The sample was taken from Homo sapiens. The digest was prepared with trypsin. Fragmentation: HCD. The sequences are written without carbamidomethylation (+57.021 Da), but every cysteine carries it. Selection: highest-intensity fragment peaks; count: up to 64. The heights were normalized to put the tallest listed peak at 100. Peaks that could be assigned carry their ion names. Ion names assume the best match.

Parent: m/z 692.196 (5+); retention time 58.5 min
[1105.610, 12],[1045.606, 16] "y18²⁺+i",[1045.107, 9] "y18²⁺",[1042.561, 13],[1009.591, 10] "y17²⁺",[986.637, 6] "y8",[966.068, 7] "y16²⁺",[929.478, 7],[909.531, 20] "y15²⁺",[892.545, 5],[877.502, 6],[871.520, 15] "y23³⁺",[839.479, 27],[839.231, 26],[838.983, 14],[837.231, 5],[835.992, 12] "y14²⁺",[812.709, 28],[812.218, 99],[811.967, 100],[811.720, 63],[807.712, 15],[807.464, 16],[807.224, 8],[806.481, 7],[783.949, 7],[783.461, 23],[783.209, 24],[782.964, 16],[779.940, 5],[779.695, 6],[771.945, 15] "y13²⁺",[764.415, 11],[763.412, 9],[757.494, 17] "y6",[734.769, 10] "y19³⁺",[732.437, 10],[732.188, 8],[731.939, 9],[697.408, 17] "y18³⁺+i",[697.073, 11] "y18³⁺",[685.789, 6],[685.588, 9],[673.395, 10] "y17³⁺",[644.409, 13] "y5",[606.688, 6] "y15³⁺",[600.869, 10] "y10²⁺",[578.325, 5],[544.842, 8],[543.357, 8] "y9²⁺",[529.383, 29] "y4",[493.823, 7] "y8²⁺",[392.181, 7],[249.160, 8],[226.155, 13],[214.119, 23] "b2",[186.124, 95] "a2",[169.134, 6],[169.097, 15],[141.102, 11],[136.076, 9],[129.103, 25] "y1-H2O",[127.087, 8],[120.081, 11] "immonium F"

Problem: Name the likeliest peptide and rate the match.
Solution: NVDGFSPKPVTLLASLFKVQDDVTKLDLRLK
How sure: near certain, 99%
Competing matches: none in contention